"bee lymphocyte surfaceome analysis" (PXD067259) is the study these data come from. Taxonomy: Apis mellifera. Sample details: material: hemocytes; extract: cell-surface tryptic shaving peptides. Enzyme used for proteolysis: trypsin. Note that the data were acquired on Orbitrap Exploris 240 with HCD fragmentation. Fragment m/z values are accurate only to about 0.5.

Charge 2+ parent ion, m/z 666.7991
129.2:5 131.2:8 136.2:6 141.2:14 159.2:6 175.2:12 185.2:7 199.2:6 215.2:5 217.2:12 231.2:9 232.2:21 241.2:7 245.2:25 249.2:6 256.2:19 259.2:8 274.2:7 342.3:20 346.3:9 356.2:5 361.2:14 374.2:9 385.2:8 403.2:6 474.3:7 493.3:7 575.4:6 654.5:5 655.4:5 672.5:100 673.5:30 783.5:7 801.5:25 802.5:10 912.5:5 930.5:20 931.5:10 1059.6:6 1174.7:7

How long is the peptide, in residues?
Number of residues: 12.

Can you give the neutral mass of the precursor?
The neutral mass is 1331.584 Da, from (m/z − 1.00728) × 2.

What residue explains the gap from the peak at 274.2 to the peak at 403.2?
The residue matching the gap of 129.0 is glutamate (E), residue mass 129.0.

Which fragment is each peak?
y6 672.5 | y6 isotope 673.5 | y7 801.5 | y2 232.2 | y8 930.5 | b3-H2O 256.2 | b2-H2O 141.2 | y3 361.2 | y1 175.2 | y8 isotope 931.5 | y7 isotope 802.5 | b4-H2O 385.2 | a2 131.2 | b3 274.2 | y10 1174.7 | y7-H2O 783.5 | y4 474.3 | b2 159.2 | y5 575.4 | b4 403.2 | y9 1059.6 | y6-NH3 655.4 | y6-H2O 654.5 | y2-NH3 215.2 | y8-H2O 912.5

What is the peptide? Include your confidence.
GTDEEEPTIEGR
Chance of being right: 99%
Alternatives: none

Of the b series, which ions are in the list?
b2, b3 and b4.